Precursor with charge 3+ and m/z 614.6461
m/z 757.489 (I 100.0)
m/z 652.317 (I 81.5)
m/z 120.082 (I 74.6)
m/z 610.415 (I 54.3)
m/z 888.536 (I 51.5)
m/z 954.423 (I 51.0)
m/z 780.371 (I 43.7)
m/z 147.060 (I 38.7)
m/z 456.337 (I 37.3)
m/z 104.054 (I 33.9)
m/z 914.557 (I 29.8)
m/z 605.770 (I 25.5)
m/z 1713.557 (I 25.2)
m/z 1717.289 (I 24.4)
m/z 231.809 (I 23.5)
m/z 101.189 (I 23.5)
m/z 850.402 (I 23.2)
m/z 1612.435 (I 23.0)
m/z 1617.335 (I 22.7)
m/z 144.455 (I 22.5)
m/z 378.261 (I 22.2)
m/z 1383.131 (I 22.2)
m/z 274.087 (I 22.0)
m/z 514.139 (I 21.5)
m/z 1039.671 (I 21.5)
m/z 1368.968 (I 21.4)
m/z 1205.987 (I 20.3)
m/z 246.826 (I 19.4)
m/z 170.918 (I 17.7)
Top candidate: (+229.16)-IIPGFMC(+71.04)QGGDFTR
Certainty: good, 90%
Modifications: a TMT 6/10/11-plex tag on the N-terminus and propionamide on C7
Elemental formula: C79[13C]4H129N20[15N]O22S2
Calculated mass: 1840.9167 Da
Bond coverage: 6 of 13
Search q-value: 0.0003
Protein's organism: Mus musculus
Order taken from the database: I1-I2, P3-G4, G9-R14
Peak labels: 104.05: imm M, 120.08: imm F, 456.34: b2, 610.42: b4, 652.32: y6, 757.49: b5, 780.37: y7, 888.54: b6, 954.42: y8

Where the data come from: Derived from Mus musculus. Conditions of this sample: material: brain myelin; mixed conditions: wild type and FA2H knockout at 6, 13 and 17 months. The digestion used trypsin. Recorded on LTQ Orbitrap Velos. Where isotope peaks gave a fragment's charge, it was converted to its singly charged m/z.